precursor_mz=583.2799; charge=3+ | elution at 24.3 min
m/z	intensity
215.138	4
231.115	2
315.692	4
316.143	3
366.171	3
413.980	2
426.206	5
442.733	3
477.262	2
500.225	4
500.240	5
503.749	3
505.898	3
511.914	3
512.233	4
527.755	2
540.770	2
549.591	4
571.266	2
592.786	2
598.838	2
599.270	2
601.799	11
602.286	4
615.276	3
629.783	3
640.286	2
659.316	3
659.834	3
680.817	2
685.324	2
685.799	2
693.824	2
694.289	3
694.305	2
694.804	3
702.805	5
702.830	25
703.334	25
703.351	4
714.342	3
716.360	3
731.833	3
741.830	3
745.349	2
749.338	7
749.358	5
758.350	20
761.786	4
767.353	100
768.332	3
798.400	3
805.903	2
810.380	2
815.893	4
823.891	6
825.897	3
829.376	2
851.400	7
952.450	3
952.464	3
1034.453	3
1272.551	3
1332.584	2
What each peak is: 500.240 [y4] | 615.276 [y5 +D] | 714.342 [y6 +V] | 851.400 [y7 +H] | 426.206 [y7(2+)] | 952.450 [y8 +T] | 601.799 [y10(2+) +LH] | 702.830 [y12(2+) +SD] | 767.353 [y13(2+) +E] | 823.891 [y14(2+) +L] | 215.138 [b2 +TL] | 659.316 [b6] | 592.786 [y10-H2O(2+)] | 693.824 [y12-H2O(2+)] | 694.305 [y12-NH3(2+)] | 758.350 [y13-H2O(2+)] | 694.804 [y12-NH3(2+) iso1] | 703.334 [y12(2+) iso1]
Leading candidate: TLESDLHTHVDTHDK
Confidence: high, 99%
PTMs: none
Monoisotopic mass: 1746.8173 Da
Mass error: +0.3 ppm
Cleavages seen: 10 of 14
From protein: Transcription regulator TrmB N-terminal domain-containing protein (NEF87_001274, A0ABY6HQY6)
Position in protein: 250-264
Protein's organism: Candidatus Lokiarchaeum
Precursor neutral mass: 1746.818 Da
Residues whose order the peaks leave open: S4-D5, T12-K15

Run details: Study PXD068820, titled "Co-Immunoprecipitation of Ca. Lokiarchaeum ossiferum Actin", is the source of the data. The sample was prepared from Candidatus Lokiarchaeum ossiferum. Experimental condition: material: formaldehyde-crosslinked cell lysate; treatment: IgG beads (control); extract: immunoprecipitation, on-bead digest. The digestion used trypsin. Mass spectrometer used: timsTOF HT.